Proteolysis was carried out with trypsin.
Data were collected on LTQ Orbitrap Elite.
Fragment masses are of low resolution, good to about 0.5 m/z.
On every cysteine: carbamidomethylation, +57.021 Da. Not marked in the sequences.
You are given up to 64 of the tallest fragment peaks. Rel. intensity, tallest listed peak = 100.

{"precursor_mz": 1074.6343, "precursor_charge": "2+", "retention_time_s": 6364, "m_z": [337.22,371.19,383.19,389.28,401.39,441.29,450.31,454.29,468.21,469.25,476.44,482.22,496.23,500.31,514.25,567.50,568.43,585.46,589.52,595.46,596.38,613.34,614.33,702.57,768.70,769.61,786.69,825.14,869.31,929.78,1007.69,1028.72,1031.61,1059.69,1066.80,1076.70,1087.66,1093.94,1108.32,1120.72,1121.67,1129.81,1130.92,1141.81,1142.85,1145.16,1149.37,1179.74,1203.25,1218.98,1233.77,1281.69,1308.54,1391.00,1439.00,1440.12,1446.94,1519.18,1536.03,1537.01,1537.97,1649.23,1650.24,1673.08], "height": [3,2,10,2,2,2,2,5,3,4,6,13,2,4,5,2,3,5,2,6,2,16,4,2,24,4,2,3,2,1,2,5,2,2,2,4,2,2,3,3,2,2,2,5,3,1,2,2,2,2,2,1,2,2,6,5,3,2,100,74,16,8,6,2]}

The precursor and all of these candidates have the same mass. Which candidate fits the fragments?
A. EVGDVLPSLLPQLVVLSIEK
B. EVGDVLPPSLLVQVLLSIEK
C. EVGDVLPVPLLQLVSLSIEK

The answer is B, EVGDVLPPSLLVQVLLSIEK. How many b and y ions match? 14 for A, 19 for B and 13 for C.

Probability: 0.99
Peak annotations: 383.19 = b4-18, 389.28 = y3, 401.39 = b4, 476.44 = y4, 482.22 = b5-18, 500.31 = b5, 585.46 = a6, 589.52 = y5, 595.46 = b6-18, 596.38 = b6-18 M+1, 613.34 = b6, 614.33 = b6 M+1, 702.57 = y6, 768.70 = y14(2+), 825.14 = y15(2+), 1007.69 = b10, 1028.72 = y9, 1120.72 = b11, 1121.67 = b11 M+1, 1141.81 = y10, 1142.85 = y10 M+1, 1439.00 = y13, 1440.12 = y13 M+1, 1446.94 = b14, 1536.03 = y14, 1537.01 = y14 M+1, 1649.23 = y15, 1650.24 = y15 M+1, 1673.08 = b16